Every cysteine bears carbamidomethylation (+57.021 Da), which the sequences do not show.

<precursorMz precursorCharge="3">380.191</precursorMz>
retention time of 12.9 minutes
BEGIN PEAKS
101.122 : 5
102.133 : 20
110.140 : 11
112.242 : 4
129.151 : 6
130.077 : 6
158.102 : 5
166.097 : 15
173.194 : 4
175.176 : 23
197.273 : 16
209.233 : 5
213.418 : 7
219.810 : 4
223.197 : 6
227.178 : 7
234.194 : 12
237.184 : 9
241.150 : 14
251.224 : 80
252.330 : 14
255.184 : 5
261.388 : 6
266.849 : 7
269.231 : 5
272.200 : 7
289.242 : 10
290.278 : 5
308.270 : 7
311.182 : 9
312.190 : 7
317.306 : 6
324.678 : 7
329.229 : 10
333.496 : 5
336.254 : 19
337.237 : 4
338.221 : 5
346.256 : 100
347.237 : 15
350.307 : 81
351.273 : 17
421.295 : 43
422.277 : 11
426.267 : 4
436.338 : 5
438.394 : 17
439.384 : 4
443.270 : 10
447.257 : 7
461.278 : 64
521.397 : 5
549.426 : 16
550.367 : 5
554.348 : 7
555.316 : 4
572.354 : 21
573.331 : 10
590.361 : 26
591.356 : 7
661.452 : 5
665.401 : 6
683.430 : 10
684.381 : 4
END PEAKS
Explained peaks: none
Assignment: IHVAQEDGNR - 60% / none of these - 40%

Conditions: Fragmented using HCD. Origin: chemical peptide synthesis.